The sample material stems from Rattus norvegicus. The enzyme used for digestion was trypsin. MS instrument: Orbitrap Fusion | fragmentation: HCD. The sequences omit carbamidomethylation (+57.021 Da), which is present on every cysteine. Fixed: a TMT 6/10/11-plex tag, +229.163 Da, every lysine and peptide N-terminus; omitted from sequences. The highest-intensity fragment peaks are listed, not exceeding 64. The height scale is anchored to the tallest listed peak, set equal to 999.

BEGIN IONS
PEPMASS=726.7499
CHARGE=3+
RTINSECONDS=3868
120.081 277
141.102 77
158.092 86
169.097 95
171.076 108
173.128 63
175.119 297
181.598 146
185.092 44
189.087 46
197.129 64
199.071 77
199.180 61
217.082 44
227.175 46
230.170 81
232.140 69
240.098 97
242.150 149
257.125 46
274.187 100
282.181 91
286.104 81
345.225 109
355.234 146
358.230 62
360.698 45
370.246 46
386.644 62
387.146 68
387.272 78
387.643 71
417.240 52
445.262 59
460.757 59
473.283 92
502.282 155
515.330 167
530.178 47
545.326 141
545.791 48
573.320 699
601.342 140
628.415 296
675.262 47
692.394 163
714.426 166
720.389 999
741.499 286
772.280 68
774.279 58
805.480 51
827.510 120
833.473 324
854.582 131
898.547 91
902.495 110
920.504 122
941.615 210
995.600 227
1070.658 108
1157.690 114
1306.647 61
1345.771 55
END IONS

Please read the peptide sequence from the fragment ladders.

Precursor m/z 726.7499 at 3+ works out to 2177.228 Da neutral mass.

Stepping through the y ions from the C-terminus, beginning from water plus a proton (19.018):
y1 175.119: +156.101 = R
y2 274.187: +99.068 = V
y3 387.272: +113.085 = L/I
y4 515.330: +128.058 = Q
y5 628.415: +113.085 = L/I
y6 741.499: +113.084 = L/I
y7 854.582: +113.083 = L/I
y8 941.615: +87.033 = S
y9 1070.658: +129.043 = E
y10 1157.690: +87.032 = S
y12 1345.771: +188.081 = a gap (could be G + M, or S + T, in either order)
Intact peptide (MH+) less the final y ion: 832.46 = residues not identified by this step

b-ion ladder, read starting at the N-terminus, from a single proton (1.007):
b1 358.230: +357.223 = Q with the terminal +229.16
b2 445.262: +87.032 = S
b3 502.282: +57.020 = G
b4 573.320: +71.038 = A
b5 720.389: +147.069 = F
b6 833.473: +113.084 = L/I
b7 920.504: +87.031 = S

Across the two ladders, b 920.504 to the complement of y 1157.690: 101.05 = T

Matched peptide: QSGAFLSTSESLILQLVR. Calculated mass: 2177.226 Da. The steps do not tell L from I, so the letters chosen there are not shown by the ladders.

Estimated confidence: secure, 99%
Fragment annotation: {"175.119": "y1+", "274.187": "y2+", "387.272": "y3+", "515.330": "y4+", "628.415": "y5+", "741.499": "y6+", "854.582": "y7+", "941.615": "y8+", "1070.658": "y9+", "1157.690": "y10+", "1345.771": "y12+", "358.230": "b1+", "445.262": "b2+", "502.282": "b3+", "573.320": "b4+", "720.389": "b5+", "833.473": "b6+", "920.504": "b7+", "158.092": "y1-NH3+", "370.246": "y3-NH3+", "902.495": "b7-H2O+", "1306.647": "b11-H2O+", "545.326": "a4+", "692.394": "a5+", "805.480": "a6+", "171.076": "int(ST-H2O)", "189.087": "int(ST)", "199.071": "int(SE-H2O)", "199.180": "int(LI-CO)", "217.082": "int(SE)", "227.175": "int(LI)", "242.150": "int(LQ)", "355.234": "int(ILQ)", "120.081": "imm. F", "230.170": "whole tag"}